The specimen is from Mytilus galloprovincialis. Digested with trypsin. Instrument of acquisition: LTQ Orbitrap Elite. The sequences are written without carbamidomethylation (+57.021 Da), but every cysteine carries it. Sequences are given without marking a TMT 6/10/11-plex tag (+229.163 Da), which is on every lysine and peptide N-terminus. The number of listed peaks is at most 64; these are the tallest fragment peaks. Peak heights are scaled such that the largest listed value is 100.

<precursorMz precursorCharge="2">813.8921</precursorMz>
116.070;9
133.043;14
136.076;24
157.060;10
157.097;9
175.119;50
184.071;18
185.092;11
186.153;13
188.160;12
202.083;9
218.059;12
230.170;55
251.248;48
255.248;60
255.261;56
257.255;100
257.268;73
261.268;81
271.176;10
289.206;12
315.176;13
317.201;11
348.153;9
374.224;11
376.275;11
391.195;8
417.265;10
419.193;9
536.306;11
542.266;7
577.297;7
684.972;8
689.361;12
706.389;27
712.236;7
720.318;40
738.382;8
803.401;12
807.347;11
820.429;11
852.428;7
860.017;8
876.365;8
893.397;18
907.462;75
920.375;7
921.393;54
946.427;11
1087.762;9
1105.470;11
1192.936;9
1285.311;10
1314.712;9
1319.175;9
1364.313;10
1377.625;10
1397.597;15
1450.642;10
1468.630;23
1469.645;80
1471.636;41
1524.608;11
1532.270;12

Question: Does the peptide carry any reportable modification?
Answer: Nope.

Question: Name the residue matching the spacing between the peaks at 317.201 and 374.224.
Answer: Spacing 57.023 -> glycine (G), residue mass 57.021.

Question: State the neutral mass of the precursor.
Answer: Subtract 1.00728 from the m/z and multiply the result by 2: 1625.770 Da.

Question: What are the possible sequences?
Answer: SGACDSNPSYALR (prob. 99%)

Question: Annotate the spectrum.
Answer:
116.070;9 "?"
133.043;14 "immonium C(cam)"
136.076;24 "immonium Y"
157.060;10 "?"
157.097;9 "?"
175.119;50 "y1+"
184.071;18 "?"
185.092;11 "?"
186.153;13 "?"
188.160;12 "?"
202.083;9 "?"
218.059;12 "?"
230.170;55 "intact tag"
251.248;48 "?"
255.248;60 "?"
255.261;56 "?"
257.255;100 "?"
257.268;73 "?"
261.268;81 "?"
271.176;10 "y2-NH3+"
289.206;12 "a1+"
315.176;13 "?"
317.201;11 "b1+"
348.153;9 "internal PSY"
374.224;11 "b2+"
376.275;11 "?"
391.195;8 "?"
417.265;10 "a3+"
419.193;9 "internal PSYA"
536.306;11 "?"
542.266;7 "?"
577.297;7 "?"
684.972;8 "?"
689.361;12 "y6-NH3+"
706.389;27 "y6+"
712.236;7 "?"
720.318;40 "b5+"
738.382;8 "?"
803.401;12 "y7-NH3+"
807.347;11 "b6+"
820.429;11 "y7+"
852.428;7 "?"
860.017;8 "?"
876.365;8 "?"
893.397;18 "a7+"
907.462;75 "y8+"
920.375;7 "?"
921.393;54 "b7+"
946.427;11 "?"
1087.762;9 "?"
1105.470;11 "b9+"
1192.936;9 "?"
1285.311;10 "?"
1314.712;9 "?"
1319.175;9 "?"
1364.313;10 "?"
1377.625;10 "?"
1397.597;15 "?"
1450.642;10 "?"
1468.630;23 "?"
1469.645;80 "?"
1471.636;41 "?"
1524.608;11 "?"
1532.270;12 "?"

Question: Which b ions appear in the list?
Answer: b1, b2, b5, b6, b7 and b9.